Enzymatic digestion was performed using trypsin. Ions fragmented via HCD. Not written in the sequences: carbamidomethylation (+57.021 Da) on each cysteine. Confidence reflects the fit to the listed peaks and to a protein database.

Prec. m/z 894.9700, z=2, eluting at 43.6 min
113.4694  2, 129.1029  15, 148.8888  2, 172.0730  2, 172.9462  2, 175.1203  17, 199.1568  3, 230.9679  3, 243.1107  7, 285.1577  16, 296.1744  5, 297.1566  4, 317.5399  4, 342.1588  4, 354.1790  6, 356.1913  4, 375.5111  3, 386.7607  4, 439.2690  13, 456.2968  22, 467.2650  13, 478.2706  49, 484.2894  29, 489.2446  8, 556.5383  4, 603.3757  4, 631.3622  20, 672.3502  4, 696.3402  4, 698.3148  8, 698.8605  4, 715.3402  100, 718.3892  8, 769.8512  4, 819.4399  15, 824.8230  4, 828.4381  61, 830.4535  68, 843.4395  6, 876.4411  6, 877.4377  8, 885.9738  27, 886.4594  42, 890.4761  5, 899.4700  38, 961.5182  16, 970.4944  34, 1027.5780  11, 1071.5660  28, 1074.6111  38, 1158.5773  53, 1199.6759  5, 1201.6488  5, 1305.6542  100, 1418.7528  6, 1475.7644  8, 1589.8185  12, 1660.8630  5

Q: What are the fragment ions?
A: 172.0730 -> int NG, 175.1203 -> y1, 243.1107 -> int ANG, 285.1577 -> int NGI, 296.1744 -> b3-18, 297.1566 -> b3-17, 354.1790 -> b4-17, 456.2968 -> a5, 467.2650 -> b5-17, 484.2894 -> b5, 489.2446 -> y4, 631.3622 -> b6, 698.3148 -> y6-17, 698.8605 -> b14-18^2, 715.3402 -> y6, 718.3892 -> b7, 819.4399 -> b8, 828.4381 -> y7, 885.9738 -> prec-18^2, 886.4594 -> prec-17^2, 890.4761 -> b9, 899.4700 -> y8, 961.5182 -> b10, 970.4944 -> y9, 1071.5660 -> y10, 1074.6111 -> b11, 1158.5773 -> y11, 1305.6542 -> y12, 1418.7528 -> y13, 1475.7644 -> y14, 1589.8185 -> y15, 1660.8630 -> y16

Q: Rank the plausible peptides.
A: KANGIFSTAALPENAER, 99%

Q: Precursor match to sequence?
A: The m/z calculates to 894.9656, so the error is +4.9 ppm.

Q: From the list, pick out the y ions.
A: y1, y4, y6, y7, y8, y9, y10, y11, y12, y13, y14, y15 and y16.

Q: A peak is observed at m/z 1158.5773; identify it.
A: m/z 1158.5773 is identified as y11, representing the last 11 residues (STAALPENAER), charge 1+.

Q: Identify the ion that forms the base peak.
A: m/z 1305.6542 is due to y12, that is, the last 12 residues (FSTAALPENAER), charge 1+.